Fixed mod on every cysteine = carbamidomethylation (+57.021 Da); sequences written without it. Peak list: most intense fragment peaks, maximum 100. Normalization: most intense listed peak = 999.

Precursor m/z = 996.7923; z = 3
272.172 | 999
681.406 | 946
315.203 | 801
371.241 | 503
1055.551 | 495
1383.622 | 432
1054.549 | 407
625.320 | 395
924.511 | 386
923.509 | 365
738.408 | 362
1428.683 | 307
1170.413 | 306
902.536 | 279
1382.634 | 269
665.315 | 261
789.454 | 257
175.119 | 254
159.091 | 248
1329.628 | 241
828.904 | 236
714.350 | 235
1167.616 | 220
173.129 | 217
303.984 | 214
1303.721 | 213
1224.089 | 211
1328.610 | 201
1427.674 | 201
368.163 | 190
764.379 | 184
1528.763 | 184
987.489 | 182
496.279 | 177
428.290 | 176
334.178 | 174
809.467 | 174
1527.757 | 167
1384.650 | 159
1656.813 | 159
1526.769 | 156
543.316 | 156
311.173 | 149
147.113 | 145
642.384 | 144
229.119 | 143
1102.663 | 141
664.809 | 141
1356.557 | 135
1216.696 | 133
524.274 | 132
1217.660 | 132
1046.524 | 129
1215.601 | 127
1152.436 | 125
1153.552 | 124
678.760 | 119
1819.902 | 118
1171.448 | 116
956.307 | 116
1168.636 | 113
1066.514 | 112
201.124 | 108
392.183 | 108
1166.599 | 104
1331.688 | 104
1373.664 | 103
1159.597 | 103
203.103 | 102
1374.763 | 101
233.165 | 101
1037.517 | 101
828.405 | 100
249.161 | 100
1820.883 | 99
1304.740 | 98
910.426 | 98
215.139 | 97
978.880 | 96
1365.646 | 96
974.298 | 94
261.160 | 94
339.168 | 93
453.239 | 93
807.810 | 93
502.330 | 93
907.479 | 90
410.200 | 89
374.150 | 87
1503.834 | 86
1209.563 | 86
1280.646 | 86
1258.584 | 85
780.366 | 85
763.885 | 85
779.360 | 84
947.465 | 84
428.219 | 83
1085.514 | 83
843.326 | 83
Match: ENCHCGESPVWEEASNSLLFVDIPAK
Confidence: 99%
Modifications: only the fixed ones
Theoretical neutral mass: 2987.3430 Da
Mass error: +4.1 ppm
Backbone bonds with an ion: 15 of 25
Protein match: Regucalcin (RGN, Q9TTJ5)
Location: 12-37
Protein's organism: Bos taurus
Order not fixed by the main ion series: E1-S8, P9-V10, S17-L18, P24-A25
Interpreted peaks: y1 (147.113) | y3 (315.203) | y4 (428.290) | y5 (543.316) | y6 (642.384) | y7 (789.454) | y8 (902.536) | y10 (1102.663) | y11 (1216.696) | y12 (1303.721) | y13 (1374.763) | y14 (1503.834) | b8 (974.298) | b10 (1170.413) | b11^2 (678.760) | b13^2 (807.810) | b14^2 (843.326) | y2-NH3 (201.124) | y22-H2O^2 (1215.601) | b8-H2O (956.307) | b10-H2O (1152.436) | immonium W (159.091)

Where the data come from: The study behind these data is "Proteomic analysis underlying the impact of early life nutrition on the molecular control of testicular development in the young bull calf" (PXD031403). Organism(s): Bos taurus. Cleavage enzyme: trypsin. Fragment spectra were generated by HCD and measured on Q Exactive.